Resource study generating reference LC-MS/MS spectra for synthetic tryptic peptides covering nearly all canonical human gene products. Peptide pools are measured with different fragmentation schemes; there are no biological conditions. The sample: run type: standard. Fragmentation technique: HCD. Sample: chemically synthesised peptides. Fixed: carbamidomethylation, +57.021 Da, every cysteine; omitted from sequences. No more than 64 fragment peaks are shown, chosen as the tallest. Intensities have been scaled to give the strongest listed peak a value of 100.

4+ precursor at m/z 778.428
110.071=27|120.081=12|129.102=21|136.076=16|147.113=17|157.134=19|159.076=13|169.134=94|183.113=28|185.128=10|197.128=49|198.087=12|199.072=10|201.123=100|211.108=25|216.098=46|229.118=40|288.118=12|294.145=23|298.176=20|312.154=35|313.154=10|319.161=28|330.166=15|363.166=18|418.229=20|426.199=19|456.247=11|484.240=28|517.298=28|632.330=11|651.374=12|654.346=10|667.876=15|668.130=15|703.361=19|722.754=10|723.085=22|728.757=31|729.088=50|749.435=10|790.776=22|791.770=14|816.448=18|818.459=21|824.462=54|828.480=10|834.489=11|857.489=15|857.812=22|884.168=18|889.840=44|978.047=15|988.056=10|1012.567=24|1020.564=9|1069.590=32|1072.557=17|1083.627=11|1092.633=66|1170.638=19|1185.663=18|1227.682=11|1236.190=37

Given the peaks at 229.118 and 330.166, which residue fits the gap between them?
Measured gap 101.048 versus residue mass 101.048: a match to threonine (T).

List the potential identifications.
EVTNPVTGEPIQLRVGIHTGPVLADVVGDK (prob. 99%)

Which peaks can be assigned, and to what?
[(147.113, "y1"), (319.161, "y3"), (418.229, "y4"), (517.298, "y5"), (632.330, "y6"), (703.361, "y7"), (816.448, "y8"), (1012.567, "y10"), (1069.590, "y11"), (1170.638, "y12"), (654.346, "y13++"), (1092.633, "y21++"), (728.757, "y21+++"), (1185.663, "y23++"), (790.776, "y23+++"), (1236.190, "y24++"), (824.462, "y24+++"), (857.489, "y25+++"), (889.840, "y26+++"), (229.118, "b2"), (330.166, "b3"), (129.102, "y1-H2O"), (1083.627, "y21-H2O++"), (1227.682, "y24-NH3++"), (211.108, "b2-H2O"), (312.154, "b3-H2O"), (426.199, "b4-H2O"), (201.123, "a2"), (157.134, "int LA-CO"), (159.076, "int TG"), (169.134, "int PV-CO"), (185.128, "int LA"), (197.128, "int PV"), (198.087, "int TN-H2O"), (216.098, "int TN"), (288.118, "int TGE"), (298.176, "int PVT"), (313.154, "int TNP"), (484.240, "int PVTGE"), (110.071, "imm(H)"), (729.088, "y21+++ isotope")]